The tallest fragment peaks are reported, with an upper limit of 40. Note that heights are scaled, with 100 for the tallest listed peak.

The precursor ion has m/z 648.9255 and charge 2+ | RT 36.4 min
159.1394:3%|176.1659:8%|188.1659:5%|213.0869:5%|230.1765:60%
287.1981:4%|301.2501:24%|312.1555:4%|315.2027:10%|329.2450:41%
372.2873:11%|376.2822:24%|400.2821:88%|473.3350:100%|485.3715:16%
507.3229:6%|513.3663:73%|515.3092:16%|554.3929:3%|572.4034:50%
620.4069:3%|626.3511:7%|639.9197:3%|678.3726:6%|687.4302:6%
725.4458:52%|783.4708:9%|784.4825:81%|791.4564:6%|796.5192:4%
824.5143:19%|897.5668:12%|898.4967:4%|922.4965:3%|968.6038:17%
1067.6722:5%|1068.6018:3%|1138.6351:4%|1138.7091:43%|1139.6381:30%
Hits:
#1 [TMT6plex]-VALPDVPK[TMT6plex] (near certain, 99%)
Elemental formula: C55[13C]8H107N11[15N]2O15
Precursor mass error: +11.2 ppm
Matched intensity: 72%
Bonds covered: 7 of 7
Protein: Aconitate hydratase A (acnA, P25516)
Observed mass: 1295.836 Da
Peak labels: y1 = 376.2822 | y2 = 473.3350 | y3 = 572.4034 | y4 = 687.4302 | y5 = 784.4825 | y6 = 897.5668 | y7 = 968.6038 | b1 = 329.2450 | b2 = 400.2821 | b3 = 513.3663 | b5 = 725.4458 | b6 = 824.5143 | y3-H2O = 554.3929 | a1 = 301.2501 | a2 = 372.2873 | a3 = 485.3715 | a6 = 796.5192 | precursor-H2O++ = 639.9197 | internal PD = 213.0869

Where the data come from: Organism of origin: Escherichia coli. Sample conditions: strain: DH5-alpha; material: cell lysate digest; medium: LB broth. The digesting enzyme was trypsin. Instrument = Orbitrap Fusion; fragmentation = HCD.